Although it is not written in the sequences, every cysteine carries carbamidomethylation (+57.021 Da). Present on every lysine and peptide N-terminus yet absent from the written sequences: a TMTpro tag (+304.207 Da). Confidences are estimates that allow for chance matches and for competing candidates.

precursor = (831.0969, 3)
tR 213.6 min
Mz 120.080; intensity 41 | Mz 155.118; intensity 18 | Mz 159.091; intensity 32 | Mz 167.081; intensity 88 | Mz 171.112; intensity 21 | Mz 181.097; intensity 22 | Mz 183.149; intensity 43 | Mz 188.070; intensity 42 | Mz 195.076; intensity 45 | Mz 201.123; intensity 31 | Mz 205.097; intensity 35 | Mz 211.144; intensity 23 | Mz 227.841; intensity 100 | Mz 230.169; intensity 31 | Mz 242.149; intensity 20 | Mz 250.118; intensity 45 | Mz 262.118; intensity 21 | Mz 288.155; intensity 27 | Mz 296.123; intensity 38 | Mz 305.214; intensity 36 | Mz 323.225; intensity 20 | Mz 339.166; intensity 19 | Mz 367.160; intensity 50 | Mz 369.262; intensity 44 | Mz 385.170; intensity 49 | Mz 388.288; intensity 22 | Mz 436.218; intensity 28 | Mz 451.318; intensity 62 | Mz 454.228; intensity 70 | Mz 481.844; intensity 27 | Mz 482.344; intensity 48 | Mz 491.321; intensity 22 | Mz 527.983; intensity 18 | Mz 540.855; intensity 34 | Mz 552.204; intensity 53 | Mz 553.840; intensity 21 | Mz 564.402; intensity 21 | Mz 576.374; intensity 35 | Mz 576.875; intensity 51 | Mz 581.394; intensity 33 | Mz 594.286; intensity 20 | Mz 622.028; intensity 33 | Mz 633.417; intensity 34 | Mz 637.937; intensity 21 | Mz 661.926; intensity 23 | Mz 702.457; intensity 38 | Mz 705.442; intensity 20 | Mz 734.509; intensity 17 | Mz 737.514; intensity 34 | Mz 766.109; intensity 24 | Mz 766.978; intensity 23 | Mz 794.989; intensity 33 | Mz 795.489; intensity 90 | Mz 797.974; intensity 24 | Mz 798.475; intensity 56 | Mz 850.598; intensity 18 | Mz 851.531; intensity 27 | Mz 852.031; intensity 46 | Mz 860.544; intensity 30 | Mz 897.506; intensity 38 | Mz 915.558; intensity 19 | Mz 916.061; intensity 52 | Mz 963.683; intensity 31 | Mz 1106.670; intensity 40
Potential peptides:
* KPFVALGSGEES(+79.97)PLEGW [90%]
Modifications: phosphorylation on S12 | Elemental formula: C99[13C]14H174N21[15N]4O35P | Monoisotopic mass: 2490.2693 Da | Bonds covered: 7 of 16 | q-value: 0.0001 | Taxon: Homo sapiens | Order taken from the database: P2-F3, L6-E10, E11-E15
Marked peaks:
120.080 immonium F
159.091 immonium W
205.097 y1
262.118 y2
305.214 whole tag
369.262 b1 2+
491.321 b3 2+
540.855 b4 2+
576.374 b5 2+
737.514 b1
797.974 b10 2+

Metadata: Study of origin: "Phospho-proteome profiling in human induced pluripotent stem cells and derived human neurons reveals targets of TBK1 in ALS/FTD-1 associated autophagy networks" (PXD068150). The sample comes from Homo sapiens. Conditions of this sample: method: TMTpro 18-plex, Orbitrap HCD MS2. Peptides were produced with trypsin as the protease. The spectra were recorded with HCD fragmentation.